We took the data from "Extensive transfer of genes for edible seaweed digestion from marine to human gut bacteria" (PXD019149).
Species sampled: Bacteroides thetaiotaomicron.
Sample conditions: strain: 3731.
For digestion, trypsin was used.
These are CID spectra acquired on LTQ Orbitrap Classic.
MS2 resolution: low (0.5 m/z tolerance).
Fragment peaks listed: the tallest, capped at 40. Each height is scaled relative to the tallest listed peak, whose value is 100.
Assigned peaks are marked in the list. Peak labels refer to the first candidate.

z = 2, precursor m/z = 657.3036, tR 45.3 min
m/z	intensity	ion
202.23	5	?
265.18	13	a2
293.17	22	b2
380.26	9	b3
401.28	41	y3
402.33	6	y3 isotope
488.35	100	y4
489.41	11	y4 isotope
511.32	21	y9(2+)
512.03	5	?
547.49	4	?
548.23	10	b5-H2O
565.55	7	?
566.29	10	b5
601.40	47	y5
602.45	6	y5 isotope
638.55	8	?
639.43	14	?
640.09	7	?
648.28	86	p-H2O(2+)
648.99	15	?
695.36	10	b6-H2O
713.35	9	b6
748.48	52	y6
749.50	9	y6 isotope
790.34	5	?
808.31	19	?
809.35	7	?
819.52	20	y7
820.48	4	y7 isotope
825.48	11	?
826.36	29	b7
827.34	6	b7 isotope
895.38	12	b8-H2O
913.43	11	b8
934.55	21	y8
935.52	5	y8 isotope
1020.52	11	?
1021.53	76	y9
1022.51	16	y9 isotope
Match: YESN[+0.9840]AFLSPER
Match confidence: near certain, 98%
Modifications: deamidation on N4 | Molecular formula: C58H84N14O21 | Calculated mass: 1312.5935 Da | Precursor error: -0.7 ppm | Cleavages seen: 7 of 10 | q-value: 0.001